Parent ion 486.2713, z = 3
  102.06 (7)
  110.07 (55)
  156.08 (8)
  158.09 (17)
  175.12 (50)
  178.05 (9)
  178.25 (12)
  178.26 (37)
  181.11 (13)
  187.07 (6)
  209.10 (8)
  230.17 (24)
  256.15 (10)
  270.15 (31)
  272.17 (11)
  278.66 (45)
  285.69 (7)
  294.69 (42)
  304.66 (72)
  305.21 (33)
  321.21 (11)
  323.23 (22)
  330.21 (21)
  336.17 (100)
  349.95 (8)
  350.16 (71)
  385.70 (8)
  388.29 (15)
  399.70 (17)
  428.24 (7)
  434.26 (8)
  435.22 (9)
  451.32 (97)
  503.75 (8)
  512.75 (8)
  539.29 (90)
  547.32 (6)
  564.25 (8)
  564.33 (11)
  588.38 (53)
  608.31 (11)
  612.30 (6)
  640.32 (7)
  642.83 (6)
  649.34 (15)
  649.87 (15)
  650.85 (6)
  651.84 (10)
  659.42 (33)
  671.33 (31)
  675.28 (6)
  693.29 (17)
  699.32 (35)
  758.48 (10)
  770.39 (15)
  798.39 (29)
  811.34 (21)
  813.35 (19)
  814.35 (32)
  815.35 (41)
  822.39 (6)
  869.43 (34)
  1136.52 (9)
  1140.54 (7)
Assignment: [+304.2071]-D[-18.0106]HC[+57.0215]VAHK[+304.2071]
Estimated probability: 90%
PTMs: a TMTpro tag on the N-terminus, dehydration on D1, carbamidomethylation on C3 and a TMTpro tag on K7; Chemical formula: C51[13C]14H103N15[15N]4O16S; Monoisotopic mass: 1455.7902 Da; Error: +1.3 ppm; Share of listed intensity explained: 49%; Backbone bonds with an ion: 5 of 6; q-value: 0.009; Protein match: Cytochrome b-c1 complex subunit 6, mitochondrial (Uqcrh, P99028); Protein positions: 77-83; Species: Mus musculus; Precursor neutral mass: 1455.792 Da; Order taken from the database: D1-H2
Identified fragments: 451.32: y(1)+; 588.38: y(2)+; 294.69: y(2)++; 659.42: y(3)+; 330.21: y(3)++; 758.48: y(4)+; 539.29: b(2)+; 270.15: b(2)++; 699.32: b(3)+; 350.16: b(3)++; 798.39: b(4)+; 399.70: b(4)++; 869.43: b(5)+; 435.22: b(5)++; 503.75: b(6)++; 671.33: a(3)+; 770.39: a(4)+; 181.11: int(AH-CO); 209.10: int(AH); 110.07: imm H; 305.21: tag ion

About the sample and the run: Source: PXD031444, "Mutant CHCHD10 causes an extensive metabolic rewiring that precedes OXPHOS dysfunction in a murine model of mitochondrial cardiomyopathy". Species: Mus musculus. Proteins were subjected to digestion with trypsin. Instrument used: Orbitrap Fusion Lumos. Fragmentation used: HCD.